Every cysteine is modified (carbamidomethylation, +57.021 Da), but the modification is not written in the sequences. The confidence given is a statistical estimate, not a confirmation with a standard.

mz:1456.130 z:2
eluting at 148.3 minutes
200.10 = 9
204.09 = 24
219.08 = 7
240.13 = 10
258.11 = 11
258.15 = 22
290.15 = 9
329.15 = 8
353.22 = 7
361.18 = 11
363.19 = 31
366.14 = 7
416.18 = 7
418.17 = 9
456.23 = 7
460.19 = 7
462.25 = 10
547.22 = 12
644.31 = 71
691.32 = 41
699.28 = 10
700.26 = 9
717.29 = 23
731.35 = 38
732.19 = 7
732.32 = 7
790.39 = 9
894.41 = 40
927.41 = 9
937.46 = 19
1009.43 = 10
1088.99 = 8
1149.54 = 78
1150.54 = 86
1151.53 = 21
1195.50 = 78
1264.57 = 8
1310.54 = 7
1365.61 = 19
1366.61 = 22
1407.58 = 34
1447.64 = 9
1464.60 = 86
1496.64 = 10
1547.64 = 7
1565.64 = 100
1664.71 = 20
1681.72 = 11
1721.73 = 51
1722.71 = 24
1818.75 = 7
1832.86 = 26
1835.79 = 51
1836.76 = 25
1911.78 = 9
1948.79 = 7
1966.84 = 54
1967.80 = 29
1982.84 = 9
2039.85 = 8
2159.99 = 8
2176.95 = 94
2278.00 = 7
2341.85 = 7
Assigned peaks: 290.15 = y2 | 361.18 = y3 | 644.31 = y5 | 731.35 = y6 | 894.41 = y7 | 1009.43 = y8 | 1195.50 = y10 | 1310.54 = y11 | 1407.58 = y12 | 1464.60 = y13 | 1565.64 = y14 | 1664.71 = y15 | 1721.73 = y16 | 1835.79 = y17 | 1966.84 = y18 | 2176.95 = y20 | 1088.99 = y20²⁺ | 2278.00 = y21 | 219.08 = b2 | 418.17 = b4 | 547.22 = b5 | 1447.64 = b14 | 1547.64 = y14-H2O | 1818.75 = y17-NH3 | 1948.79 = y18-H2O | 717.29 = b7-H2O | 927.41 = b9-H2O | 200.10 = int. AQ | 240.13 = int. GVT-H2O | 258.11 = int. QE | 258.15 = int. GVT | 329.15 = int. AQE | 416.18 = int. SAQE | 456.23 = int. PIMN
Peptide: MSAQESTPIMNGVTGPDGEDYSPWADR 99%
Elemental formula: C122H183N33O46S2
Calculated monoisotopic mass: 2910.2436 Da
Measured neutral mass: 2910.245 Da

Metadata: Taxonomy: Homo sapiens. Sample conditions: strain: OVISE; material: cultured cells; genotype: ARID1A mutant with tet-inducible wild-type ARID1A; treatment: vehicle (DMSO); time: 96 h; medium: RPMI 1640 with 10% fetal calf serum. The enzyme used for digestion was trypsin. The experiment used HCD for fragmentation.